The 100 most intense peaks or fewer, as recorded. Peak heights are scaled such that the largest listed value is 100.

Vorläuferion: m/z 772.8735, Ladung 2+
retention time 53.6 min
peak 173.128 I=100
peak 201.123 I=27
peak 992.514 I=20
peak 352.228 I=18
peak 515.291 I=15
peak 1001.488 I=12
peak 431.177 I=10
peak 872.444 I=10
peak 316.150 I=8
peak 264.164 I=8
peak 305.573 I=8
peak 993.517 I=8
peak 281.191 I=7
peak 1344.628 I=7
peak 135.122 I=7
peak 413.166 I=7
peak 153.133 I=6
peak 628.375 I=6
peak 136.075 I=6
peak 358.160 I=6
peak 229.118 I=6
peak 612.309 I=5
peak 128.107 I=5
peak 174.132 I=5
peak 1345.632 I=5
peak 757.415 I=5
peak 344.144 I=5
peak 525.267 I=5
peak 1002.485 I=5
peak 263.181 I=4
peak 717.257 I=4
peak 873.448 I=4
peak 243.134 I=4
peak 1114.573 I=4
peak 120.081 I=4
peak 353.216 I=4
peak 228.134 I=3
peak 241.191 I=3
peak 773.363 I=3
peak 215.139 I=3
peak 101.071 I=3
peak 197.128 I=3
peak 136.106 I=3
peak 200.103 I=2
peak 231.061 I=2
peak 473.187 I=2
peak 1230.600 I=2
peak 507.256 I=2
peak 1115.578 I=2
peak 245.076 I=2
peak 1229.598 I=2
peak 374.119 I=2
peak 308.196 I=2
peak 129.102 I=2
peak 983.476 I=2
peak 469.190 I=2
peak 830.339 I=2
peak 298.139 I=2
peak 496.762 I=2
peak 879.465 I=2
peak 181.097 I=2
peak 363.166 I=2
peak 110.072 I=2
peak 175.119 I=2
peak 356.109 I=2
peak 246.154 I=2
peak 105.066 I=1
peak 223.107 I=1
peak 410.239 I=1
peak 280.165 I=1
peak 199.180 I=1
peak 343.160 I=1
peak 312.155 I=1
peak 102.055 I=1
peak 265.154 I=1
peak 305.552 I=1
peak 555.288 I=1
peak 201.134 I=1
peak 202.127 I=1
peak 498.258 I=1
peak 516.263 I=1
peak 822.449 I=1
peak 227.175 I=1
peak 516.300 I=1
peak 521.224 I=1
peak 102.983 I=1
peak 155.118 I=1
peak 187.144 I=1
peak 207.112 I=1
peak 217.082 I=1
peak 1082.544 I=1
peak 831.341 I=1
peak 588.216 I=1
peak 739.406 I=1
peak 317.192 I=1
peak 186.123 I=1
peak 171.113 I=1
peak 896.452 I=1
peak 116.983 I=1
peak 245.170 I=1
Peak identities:
mz,ion
173.13,a(2)
201.12,b(2)
352.23,y(3)
515.29,y(4)
1001.49,y(8)
431.18,b(4)
872.44,y(7)
316.15,b(3)
264.16,y(2)-NH3
281.19,y(2)
1344.63,y(11)
135.12,y(1)-H2O
413.17,b(4)-H2O
153.13,y(1)
628.38,y(5)
136.08,Y immonium
358.16,int DLE
229.12,int ID
174.13,a(2) isotope
1345.63,y(11) isotope
757.42,y(6)
344.14,int IDD
1002.49,y(8) isotope
263.18,y(2)-H2O
873.45,y(7) isotope
243.13,int LE
1114.57,y(9)
215.14,int LE-CO
101.07,Q immonium
136.11,y(1)-NH3
200.10,int AQ
231.06,int DD
473.19,int DDLE
1230.60,y(10) isotope
1115.58,y(9) isotope
245.08,int ED
1229.60,y(10)
374.12,int EDE
983.48,y(8)-H2O
298.14,b(3)-H2O
363.17,int YAQ
356.11,int EDE-H2O
102.06,E immonium
202.13,b(2) isotope
521.22,int DELY
217.08,int ED-CO
739.41,y(6)-H2O
Call: SIDDLEDELYAQK[Label:13C(6)] 0.99
Mods: a heavy SILAC label on K13
Molecular formula: C60[13C]6H103N15O27
Intensity explained: 73%
Cleavages seen: 11 of 12
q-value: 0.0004
Protein: Tropomyosin alpha-1 chain (Tpm1, P58771)
Measured neutral mass: 1543.732 Da
Order taken from the database: S1-I2

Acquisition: Organism: Mus musculus. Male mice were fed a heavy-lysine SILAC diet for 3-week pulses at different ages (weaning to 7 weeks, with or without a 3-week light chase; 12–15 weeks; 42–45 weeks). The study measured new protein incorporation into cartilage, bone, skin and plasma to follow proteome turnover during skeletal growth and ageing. Recorded for this sample: treatment: pulsed SILAC heavy lysine diet. Digestion was done with trypsin. Method used for fragmentation: HCD.